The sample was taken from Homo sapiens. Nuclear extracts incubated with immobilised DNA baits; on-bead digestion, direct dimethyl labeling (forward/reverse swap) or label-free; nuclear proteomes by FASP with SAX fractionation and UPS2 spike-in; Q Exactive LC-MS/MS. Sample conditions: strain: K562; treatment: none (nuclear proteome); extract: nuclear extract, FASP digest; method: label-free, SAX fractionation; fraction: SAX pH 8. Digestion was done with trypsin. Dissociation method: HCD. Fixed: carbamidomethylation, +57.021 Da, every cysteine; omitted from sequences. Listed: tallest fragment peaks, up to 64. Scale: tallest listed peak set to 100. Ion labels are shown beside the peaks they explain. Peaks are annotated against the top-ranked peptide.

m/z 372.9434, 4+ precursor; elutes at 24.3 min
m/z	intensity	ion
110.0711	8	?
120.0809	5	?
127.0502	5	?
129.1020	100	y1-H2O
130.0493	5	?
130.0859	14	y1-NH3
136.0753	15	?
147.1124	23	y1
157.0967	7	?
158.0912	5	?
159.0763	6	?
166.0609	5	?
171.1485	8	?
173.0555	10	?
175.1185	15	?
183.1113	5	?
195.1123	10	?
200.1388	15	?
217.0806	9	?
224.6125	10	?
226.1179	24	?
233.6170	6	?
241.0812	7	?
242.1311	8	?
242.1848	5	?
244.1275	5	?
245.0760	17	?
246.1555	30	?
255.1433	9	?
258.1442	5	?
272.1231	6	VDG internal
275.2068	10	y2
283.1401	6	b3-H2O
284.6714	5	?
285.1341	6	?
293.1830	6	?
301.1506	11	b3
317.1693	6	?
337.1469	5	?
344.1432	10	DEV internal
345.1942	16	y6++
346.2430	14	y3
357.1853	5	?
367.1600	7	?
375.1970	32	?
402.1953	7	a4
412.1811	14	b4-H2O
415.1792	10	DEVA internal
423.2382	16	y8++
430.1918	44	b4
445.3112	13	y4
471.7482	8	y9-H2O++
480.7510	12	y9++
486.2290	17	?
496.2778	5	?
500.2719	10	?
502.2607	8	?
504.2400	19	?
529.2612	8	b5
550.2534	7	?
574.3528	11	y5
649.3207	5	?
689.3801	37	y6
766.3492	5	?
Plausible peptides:
1) KGDEVDGVDEVAKK	high, 99%
Molecular formula: C62H105N17O25
Share of listed intensity explained: 49%
Protein's organism: Homo sapiens
Neutral mass: 1487.744 Da
Order not fixed by the main ion series: K1-D3, G7-V8